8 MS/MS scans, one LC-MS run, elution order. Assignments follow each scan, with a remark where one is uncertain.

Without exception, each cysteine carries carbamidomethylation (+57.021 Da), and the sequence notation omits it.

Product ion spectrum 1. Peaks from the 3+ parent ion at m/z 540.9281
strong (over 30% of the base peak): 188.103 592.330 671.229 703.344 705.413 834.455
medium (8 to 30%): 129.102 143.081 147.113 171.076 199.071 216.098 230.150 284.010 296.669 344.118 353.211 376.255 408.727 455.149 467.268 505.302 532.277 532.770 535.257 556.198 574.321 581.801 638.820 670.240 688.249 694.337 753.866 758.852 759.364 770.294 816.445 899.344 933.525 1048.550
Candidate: NTENNDVEISETKK, probability 99%
Modified residues: none
Matched intensity: 87%
Precursor neutral mass: 1619.762 Da
Fragment assignments: y1-H2O at 129.10, y1 at 147.11, a2 at 188.10, b2-NH3 at 199.07, b2 at 216.10, int. TK at 230.15, y5++ at 296.67, int. NND at 344.12, y6++ at 353.21, y3 at 376.26, y7-H2O++ at 408.73, y8++ at 467.27, y4 at 505.30, precursor-NH3+++ at 535.26, b5-NH3 at 556.20, y5-H2O at 574.32, y10++ at 581.80, y5 at 592.33, y11++ at 638.82, b6-H2O at 670.24, b6-NH3 at 671.23, b6 at 688.25, y12-H2O++ at 694.34, y12++ at 703.34, y6 at 705.41, y13++ at 753.87, b7-NH3 at 770.29, y7-H2O at 816.45, y7 at 834.46, b8-NH3 at 899.34, y8 at 933.53, y9 at 1048.55

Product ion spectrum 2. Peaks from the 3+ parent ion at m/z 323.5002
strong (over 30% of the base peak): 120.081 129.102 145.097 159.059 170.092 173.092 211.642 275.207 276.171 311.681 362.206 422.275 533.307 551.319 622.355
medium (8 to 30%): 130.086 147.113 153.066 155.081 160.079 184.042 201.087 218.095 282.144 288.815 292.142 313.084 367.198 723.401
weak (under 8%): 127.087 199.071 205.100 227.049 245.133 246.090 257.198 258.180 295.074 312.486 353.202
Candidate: NMTAEFKK, probability 99%
Modified residues: none
Matched intensity: 75%
Precursor neutral mass: 967.479 Da
Fragment assignments: Imm-F at 120.08, y1-H2O at 129.10, y1-NH3 at 130.09, int. TA-CO at 145.10, y1 at 147.11, int. TA-H2O at 155.08, int. TA at 173.09, int. AE at 201.09, y3++ at 211.64, a2 at 218.10, b2 at 246.09, y2-H2O at 257.20, y2-NH3 at 258.18, y2 at 275.21, int. FK at 276.17, y5++ at 311.68, y6-H2O++ at 353.20, y6++ at 362.21, y3 at 422.28, y4-H2O at 533.31, y4 at 551.32, y5 at 622.36, y6 at 723.40

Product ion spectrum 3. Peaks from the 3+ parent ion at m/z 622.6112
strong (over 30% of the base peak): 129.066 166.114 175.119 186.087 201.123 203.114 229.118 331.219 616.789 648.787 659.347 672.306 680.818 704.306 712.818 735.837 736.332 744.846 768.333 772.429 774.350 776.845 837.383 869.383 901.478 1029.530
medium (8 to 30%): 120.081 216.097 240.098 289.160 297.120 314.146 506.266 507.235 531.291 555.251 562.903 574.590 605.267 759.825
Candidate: GAGQQQSQEM[Oxidation]MEVDRR, probability 50%; GAGQQQSQEMM[Oxidation]EVDRR, probability 50%
The doubt is over which residue is modified.
Precursor neutral mass: 1864.812 Da
Fragment assignments (best match): b2 at 129.07, y2++ at 166.11, y1 at 175.12, b3 at 186.09, int. EV-CO at 201.12, int. QS at 216.10, int. EV at 229.12, b4-NH3 at 297.12, b4 at 314.15, y2 at 331.22, y9++ at 605.27, y10-CH4SO++ at 616.79, y10++ at 648.79, y11-CH4SO++ at 680.82, y11-NH3++ at 704.31, y11++ at 712.82, y12-CH4SO++ at 744.85, b8-NH3 at 768.33, y12++ at 776.85, y14-CH4SO++ at 837.38, y14++ at 869.38

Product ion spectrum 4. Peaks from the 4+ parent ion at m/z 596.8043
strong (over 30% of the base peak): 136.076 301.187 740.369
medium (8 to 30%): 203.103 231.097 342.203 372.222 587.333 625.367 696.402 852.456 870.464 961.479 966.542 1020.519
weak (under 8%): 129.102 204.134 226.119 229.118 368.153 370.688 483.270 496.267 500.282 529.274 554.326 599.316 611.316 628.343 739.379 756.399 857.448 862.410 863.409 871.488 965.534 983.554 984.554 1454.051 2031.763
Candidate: KPQTVAASSIYSMYTQQQAPGK, probability 99%
Modified residues: none
Matched intensity: 50%
Precursor neutral mass: 2383.188 Da
Fragment assignments: y1-H2O at 129.10, Imm-Y at 136.08, y2 at 204.13, int. PQ at 226.12, y3 at 301.19, y4 at 372.22, b10-H2O++ at 483.27, y5 at 500.28, b5 at 554.33, y6-NH3 at 611.32, b6 at 625.37, y6 at 628.34, b7 at 696.40, y7-NH3 at 739.38, y7 at 756.40, b9-H2O at 852.46, y8 at 857.45, b9 at 870.46, b10-H2O at 965.53, b10 at 983.55, b10 isotope at 984.55, y9 at 1020.52

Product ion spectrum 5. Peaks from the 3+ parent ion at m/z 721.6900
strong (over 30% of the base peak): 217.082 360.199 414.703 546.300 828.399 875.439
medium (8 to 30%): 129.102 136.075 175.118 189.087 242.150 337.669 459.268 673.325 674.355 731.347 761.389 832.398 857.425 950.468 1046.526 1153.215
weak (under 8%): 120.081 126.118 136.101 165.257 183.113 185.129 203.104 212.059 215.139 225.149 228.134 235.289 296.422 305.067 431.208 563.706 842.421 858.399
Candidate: SEITN[Deamidated]QLSVSDINSQSVGGAR, probability 50%; SEITNQ[Deamidated]LSVSDINSQSVGGAR, probability 25%; SEITNQLSVSDINSQSVGGAR selected as M+1, probability 10%
Precursor neutral mass: 2162.048 Da
Fragment assignments (best match): y1 at 175.12, a2 at 189.09, int. IT at 215.14, b2 at 217.08, int. IN at 228.13, int. QL at 242.15, y4 at 360.20, b4 at 431.21, y5 at 459.27, y6 at 546.30, y7 at 674.36, y8 at 761.39, y9-H2O at 857.43, y9-NH3 at 858.40, y9 at 875.44

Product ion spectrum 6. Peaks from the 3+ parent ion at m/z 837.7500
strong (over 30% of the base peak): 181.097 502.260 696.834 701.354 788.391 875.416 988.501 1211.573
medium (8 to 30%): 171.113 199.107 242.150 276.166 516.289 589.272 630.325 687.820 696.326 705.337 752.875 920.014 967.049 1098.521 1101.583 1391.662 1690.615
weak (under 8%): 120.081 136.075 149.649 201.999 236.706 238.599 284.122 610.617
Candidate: FPTPLGPEN[Deamidated]SGNPTLLSSAQPETR, probability 50%; FPTPLGPENSGN[Deamidated]PTLLSSAQPETR, probability 35%
The doubt is over which residue is modified.
Precursor neutral mass: 2510.228 Da
Fragment assignments (best match): Imm-F at 120.08, int. LG at 171.11, int. PT-H2O at 181.10, int. PT at 199.11, y2 at 276.17, int. GPE at 284.12, y4 at 502.26, y5 at 630.33, y6 at 701.35, y7 at 788.39, y8 at 875.42, y9 at 988.50, b11 at 1098.52, y10 at 1101.58

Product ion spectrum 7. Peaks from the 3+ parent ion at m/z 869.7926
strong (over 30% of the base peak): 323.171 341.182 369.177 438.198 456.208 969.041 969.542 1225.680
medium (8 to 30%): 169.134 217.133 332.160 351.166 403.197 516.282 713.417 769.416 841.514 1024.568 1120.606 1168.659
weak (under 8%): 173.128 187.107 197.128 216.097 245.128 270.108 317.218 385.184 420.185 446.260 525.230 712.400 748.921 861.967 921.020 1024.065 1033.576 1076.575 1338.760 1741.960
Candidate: [Gln->pyro-Glu]-QGTVSSQPVPFSALGPTEKPGIEIGK, probability 90%
Modified residues: cyclisation to pyroglutamate on the N-terminus
Matched intensity: 86%
Precursor neutral mass: 2606.356 Da
Fragment assignments: int. PV-CO at 169.13, y2-NH3 at 187.11, int. PV at 197.13, int. SQ at 216.10, int. PF-CO at 217.13, int. PF at 245.13, b3 at 270.11, y3 at 317.22, int. PFS at 332.16, a4 at 341.18, b4-H2O at 351.17, b4 at 369.18, int. PFSA at 403.20, b5-H2O at 438.20, y4 at 446.26, b5 at 456.21, int. PFSAL at 516.28, b6-H2O at 525.23, y7 at 713.42, y15++ at 748.92, y8 at 841.51, y17-H2O++ at 861.97, y19++ at 969.04, y19++ isotope at 969.54, y20-H2O++ at 1024.07, y20-NH3++ at 1024.57, y21++ at 1076.58, y11 at 1168.66, y12 at 1225.68, y13 at 1338.76

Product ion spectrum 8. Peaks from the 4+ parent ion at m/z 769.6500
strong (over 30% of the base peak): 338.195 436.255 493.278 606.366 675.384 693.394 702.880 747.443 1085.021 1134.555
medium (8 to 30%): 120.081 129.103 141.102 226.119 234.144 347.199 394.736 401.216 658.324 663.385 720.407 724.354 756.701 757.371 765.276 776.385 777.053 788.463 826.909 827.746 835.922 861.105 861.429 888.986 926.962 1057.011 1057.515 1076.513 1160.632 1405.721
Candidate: [Acetyl]-AGGPLGLSIVGGSDHSSHPFGVQEPGVFISK, probability 90%
Modified residues: acetylation on the N-terminus
Matched intensity: 37%
Precursor neutral mass: 3074.571 Da
Fragment assignments: Imm-F at 120.08, y1-H2O at 129.10, y2 at 234.14, int. PFGV at 401.22, b21+++ at 658.32, y13++ at 702.88, b16++ at 724.35, y7 at 747.44, y22+++ at 756.70, b24+++ at 777.05, y25+++ at 861.11, b27+++ at 861.43, y17++ at 926.96, y21-NH3++ at 1076.51, y21++ at 1085.02, y22++ at 1134.56, y11 at 1160.63

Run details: Taxon: Homo sapiens. Digestion: trypsin. Tandem mass spectra were obtained by HCD.